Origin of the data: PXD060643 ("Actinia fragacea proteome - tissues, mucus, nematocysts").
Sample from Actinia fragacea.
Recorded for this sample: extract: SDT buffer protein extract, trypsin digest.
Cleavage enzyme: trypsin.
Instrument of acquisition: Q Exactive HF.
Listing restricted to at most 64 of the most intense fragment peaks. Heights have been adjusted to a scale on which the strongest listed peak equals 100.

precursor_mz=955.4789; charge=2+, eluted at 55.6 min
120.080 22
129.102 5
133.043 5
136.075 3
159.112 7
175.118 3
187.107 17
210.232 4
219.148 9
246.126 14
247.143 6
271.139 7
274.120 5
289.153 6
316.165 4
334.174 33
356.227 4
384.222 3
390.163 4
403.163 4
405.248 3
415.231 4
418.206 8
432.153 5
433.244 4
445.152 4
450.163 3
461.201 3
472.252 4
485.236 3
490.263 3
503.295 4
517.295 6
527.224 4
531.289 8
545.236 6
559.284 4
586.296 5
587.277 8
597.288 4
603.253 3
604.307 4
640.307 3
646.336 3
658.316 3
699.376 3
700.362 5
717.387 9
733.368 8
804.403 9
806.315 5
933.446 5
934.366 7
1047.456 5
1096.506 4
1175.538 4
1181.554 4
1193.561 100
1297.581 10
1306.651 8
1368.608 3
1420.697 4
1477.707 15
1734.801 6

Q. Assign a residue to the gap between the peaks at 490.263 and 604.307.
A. The residue mass of asparagine (N) is 114.043, which matches the gap of 114.044.

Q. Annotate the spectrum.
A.
  120.08 Imm-F
  129.10 y_1-H2O
  136.08 Imm-Y
  159.11 a_2
  187.11 b_2
  219.15 int VF-CO
  247.14 int VF
  271.14 int VGN
  316.17 b_3-H2O
  334.17 b_3
  384.22 int VGNI
  390.16 int PYE
  405.25 a_4
  415.23 b_4-H2O
  418.21 int FVGN
  433.24 b_4
  461.20 int PYEA
  472.25 b_5-H2O
  490.26 b_5
  517.30 y_4
  586.30 b_6-H2O
  587.28 b_6-NH3
  597.29 y_10++
  604.31 b_6
  646.34 y_5
  699.38 b_7-H2O
  700.36 b_7-NH3
  717.39 b_7
  733.37 y_6
  804.40 y_7
  933.45 y_8
  1096.51 y_9
  1175.54 y_10-H2O
  1193.56 y_10
  1306.65 y_11
  1420.70 y_12
  1477.71 y_13

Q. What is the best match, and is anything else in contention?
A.
#1 SVFVGNIPYEASEEQLK - 99%

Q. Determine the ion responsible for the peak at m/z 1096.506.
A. The signal at m/z 1096.506 corresponds to y_9, namely the last 9 residues (YEASEEQLK), charge 1+.